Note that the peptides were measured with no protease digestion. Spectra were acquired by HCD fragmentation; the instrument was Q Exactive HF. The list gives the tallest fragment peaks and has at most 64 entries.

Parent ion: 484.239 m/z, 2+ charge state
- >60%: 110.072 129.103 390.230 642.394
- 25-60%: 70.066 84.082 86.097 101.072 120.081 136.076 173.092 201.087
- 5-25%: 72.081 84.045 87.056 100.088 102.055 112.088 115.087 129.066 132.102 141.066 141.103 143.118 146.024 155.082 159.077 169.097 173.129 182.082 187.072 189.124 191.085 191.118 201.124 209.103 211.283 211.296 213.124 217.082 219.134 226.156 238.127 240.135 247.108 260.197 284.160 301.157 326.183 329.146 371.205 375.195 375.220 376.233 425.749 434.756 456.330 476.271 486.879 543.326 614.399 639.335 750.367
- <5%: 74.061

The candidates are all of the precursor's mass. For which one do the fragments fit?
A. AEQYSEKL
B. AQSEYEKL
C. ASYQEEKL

A - AEQYSEKL.

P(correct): 98%
Assigned peaks: 132.102 is y1, 260.197 is y2, 476.271 is y4, 639.335 is y5, 201.087 is b2, 329.146 is b3, 750.367 is y6-NH3, 375.195 is y6-H2O^2, 173.092 is a2, 84.045 is immonium E-H2O, 84.082 is immonium K-NH3, 86.097 is immonium L/I, 101.072 is immonium Q, 102.055 is immonium E, 136.076 is immonium Y